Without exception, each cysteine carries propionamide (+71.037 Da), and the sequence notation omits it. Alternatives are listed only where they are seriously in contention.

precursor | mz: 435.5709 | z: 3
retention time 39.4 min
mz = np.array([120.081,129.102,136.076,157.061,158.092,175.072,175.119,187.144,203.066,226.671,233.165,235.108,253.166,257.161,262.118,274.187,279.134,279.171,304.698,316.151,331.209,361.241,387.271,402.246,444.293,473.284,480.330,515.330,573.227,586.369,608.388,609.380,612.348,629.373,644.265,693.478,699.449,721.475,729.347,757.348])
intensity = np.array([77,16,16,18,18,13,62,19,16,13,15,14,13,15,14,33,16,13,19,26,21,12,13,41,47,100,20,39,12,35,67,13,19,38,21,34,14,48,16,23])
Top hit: SDLFNVNAGIVR (prob. 0.99)
Chemical formula: C57H93N17O18
Mass error: +1.9 ppm
Bonds covered: 8 of 11
Precursor neutral mass: 1303.691 Da
Order taken from the database: S1-D2, F4-V6
Annotated peaks:
120.081: Imm-F
175.119: y1
444.293: y4
515.330: y5
629.373: y6
274.187: y2
316.151: b3
612.348: y6-17
158.092: y1-17
203.066: b2
257.161: y2-17
387.271: y3
175.072: a2

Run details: For digestion, trypsin was used. The instrument in this experiment was Q Exactive.